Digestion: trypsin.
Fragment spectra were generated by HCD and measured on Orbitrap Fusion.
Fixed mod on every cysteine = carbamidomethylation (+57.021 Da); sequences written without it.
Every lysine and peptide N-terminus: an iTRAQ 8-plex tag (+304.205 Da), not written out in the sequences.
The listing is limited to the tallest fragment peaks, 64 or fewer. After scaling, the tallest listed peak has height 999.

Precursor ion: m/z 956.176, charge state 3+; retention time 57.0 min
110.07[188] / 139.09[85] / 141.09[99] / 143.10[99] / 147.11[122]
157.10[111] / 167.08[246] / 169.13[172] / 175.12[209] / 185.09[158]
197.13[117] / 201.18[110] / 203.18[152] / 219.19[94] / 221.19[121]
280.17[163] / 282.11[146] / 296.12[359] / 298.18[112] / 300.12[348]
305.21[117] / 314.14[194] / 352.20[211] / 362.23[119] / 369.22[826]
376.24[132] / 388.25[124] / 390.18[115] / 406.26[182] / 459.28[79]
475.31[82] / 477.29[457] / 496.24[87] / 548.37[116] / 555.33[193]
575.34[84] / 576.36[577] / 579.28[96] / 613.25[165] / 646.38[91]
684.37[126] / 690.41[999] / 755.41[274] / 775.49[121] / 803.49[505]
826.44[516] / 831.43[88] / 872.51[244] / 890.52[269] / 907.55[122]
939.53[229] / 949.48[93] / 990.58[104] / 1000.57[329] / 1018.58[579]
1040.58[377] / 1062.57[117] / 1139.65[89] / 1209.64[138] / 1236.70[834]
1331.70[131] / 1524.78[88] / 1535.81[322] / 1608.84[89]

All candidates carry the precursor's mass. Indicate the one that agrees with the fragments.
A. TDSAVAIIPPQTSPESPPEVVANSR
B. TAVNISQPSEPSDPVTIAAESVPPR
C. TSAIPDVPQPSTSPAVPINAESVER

B; TAVNISQPSEPSDPVTIAAESVPPR. b and y ions with a match: 2 for A, 19 for B and 2 for C.

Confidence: 99%
Marked peaks:
y1	175.12
y3	369.22
y5	555.33
y6	684.37
y7	755.41
y8	826.44
y9	939.53
y10	1040.58
y11	1139.65
y12	1236.70
y15	1535.81
b1	406.26
b2	477.29
b3	576.36
b4	690.41
b5	803.49
b6	890.52
b7	1018.58
b10	1331.70
y3-NH3	352.20
b2-H2O	459.28
b6-H2O	872.51
b7-H2O	1000.57
a3	548.37
a5	775.49
int. PS-CO	157.10
int. PS-H2O	167.08
int. PV-CO	169.13
int. PS	185.09
int. PV	197.13
int. PVT-H2O	280.17
int. PSD-H2O	282.11
int. PSE-H2O	296.12
int. PVT	298.18
int. PSD	300.12
int. PSE	314.14
int. PSDPV	496.24
int. PSEPSD	613.25